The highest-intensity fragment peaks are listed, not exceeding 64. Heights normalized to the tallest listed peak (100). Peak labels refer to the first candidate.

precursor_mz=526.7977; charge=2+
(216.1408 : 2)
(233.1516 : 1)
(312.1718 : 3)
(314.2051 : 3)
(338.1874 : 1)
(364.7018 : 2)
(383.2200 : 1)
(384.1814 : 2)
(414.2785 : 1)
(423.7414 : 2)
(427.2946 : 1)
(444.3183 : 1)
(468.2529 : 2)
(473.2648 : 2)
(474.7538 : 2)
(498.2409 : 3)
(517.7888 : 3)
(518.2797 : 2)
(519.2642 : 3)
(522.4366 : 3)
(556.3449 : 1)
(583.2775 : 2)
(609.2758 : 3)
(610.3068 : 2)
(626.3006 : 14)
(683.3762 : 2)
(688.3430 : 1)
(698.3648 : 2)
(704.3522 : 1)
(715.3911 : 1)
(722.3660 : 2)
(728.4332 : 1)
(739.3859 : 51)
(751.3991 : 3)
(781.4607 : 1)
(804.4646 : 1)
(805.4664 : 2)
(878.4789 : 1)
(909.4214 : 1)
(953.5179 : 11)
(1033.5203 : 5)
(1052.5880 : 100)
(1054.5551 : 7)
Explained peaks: {"y2": 312.17, "b2": 314.21, "y3": 383.22, "b3": 427.29, "y7-H2O++": 468.25, "y4": 498.24, "prec-H2O++": 517.79, "prec-NH3++": 518.28, "y5-NH3": 609.28, "y5": 626.30, "y6-NH3": 722.37, "y6": 739.39, "b7": 878.48, "y7": 953.52, "prec": 1052.59}
Proposed peptides:
- VK[+86.0368]IQDAHR	90%
Error: +3.2 ppm
Cleavages seen: 7 of 7
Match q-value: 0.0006
From protein: WD repeat-containing protein 1 (Wdr1, O88342)
Protein positions: 568-575
Observed mass: 1051.581 Da
Residues whose order the peaks leave open: none

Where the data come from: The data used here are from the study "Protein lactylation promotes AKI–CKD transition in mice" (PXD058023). The sample was prepared from Mus musculus. Sample details: material: kidney. The peptides result from digestion with trypsin. The measurements were made on timsTOF Pro. Fragments with a clear isotope pattern were recalculated as singly charged ions.